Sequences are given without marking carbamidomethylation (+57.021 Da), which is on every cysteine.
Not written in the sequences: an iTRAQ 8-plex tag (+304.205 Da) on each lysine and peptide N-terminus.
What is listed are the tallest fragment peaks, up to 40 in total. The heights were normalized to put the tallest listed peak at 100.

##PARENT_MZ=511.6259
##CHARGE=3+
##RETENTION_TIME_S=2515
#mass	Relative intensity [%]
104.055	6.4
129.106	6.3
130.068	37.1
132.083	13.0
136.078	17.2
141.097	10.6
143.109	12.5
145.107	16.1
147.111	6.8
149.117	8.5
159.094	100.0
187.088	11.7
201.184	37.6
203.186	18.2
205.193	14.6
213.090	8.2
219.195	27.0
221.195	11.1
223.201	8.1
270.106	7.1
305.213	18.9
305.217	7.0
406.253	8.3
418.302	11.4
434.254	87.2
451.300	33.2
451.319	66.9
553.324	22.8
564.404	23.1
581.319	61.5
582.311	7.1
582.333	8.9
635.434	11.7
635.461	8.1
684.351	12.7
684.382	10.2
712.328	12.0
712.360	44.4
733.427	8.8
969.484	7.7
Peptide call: EFMWALK (99%)
Modifications: only the fixed ones
Elemental formula: C59[13C]14H113N15[15N]2O16S
Mass error: -8.1 ppm
Matched intensity: 55%
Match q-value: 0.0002
Protein match: Myotrophin (MTPN, A0ABI7WJ49)
Position in protein: 87-93
Protein's organism: Felis catus
Observed mass: 1531.856 Da
Residues whose order the peaks leave open: none
What each peak is: 159.094 -> W immonium, 434.254 -> b1, 451.319 -> y1, 581.319 -> b2, 712.360 -> b3, 564.404 -> y2, 553.324 -> a2, 305.213 -> intact tag, 635.434 -> y3, 684.382 -> a3, 406.253 -> a1, 969.484 -> b5, 104.055 -> M immonium

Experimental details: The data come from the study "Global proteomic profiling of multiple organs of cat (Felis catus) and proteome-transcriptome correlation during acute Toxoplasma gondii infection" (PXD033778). Sample source (organism): Felis catus. Sample details: time: 7 days post-infection. Peptides were generated by digestion with trypsin. The peptides were measured on TripleTOF 5600.